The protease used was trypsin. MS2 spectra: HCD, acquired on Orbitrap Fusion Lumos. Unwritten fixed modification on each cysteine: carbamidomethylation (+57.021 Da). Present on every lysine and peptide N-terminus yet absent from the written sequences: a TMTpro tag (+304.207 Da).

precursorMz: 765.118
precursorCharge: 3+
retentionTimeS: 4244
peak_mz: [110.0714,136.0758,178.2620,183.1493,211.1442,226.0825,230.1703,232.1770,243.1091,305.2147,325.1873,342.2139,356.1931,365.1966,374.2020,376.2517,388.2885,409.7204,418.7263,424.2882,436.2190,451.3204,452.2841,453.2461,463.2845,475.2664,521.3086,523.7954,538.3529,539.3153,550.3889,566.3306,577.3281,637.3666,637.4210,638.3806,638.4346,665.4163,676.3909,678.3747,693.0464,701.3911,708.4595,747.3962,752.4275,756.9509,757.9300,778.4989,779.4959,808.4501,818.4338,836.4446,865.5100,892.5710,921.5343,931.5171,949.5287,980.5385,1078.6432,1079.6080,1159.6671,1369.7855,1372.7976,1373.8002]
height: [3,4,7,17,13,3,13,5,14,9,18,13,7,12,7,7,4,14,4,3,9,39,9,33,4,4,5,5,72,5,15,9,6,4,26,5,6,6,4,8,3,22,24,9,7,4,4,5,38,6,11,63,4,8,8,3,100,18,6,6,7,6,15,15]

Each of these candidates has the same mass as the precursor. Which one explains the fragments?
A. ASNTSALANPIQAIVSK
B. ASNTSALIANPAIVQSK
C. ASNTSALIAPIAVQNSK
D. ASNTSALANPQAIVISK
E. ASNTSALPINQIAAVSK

Pick E, ASNTSALPINQIAAVSK. Matched fragment ions of the b and y series: 9 for A, 8 for B, 8 for C, 8 for D and 12 for E.

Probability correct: 0.99
Fragment ions: int. LP-CO at 183.1493, int. LP at 211.1442, int. NQ at 243.1091, cleaved tag at 305.2147, int. PIN at 325.1873, int. INQ at 356.1931, b1 at 376.2517, y1 at 451.3204, int. PINQ at 453.2461, b2 at 463.2845, y2 at 538.3529, int. PINQI at 566.3306, b3 at 577.3281, int. PINQIA at 637.3666, y3 at 637.4210, b4 at 678.3747, y4 at 708.4595, b5-H2O at 747.3962, y5 at 779.4959, a6 at 808.4501, b6-H2O at 818.4338, b6 at 836.4446, a7 at 921.5343, b7-H2O at 931.5171, b7 at 949.5287, b9 at 1159.6671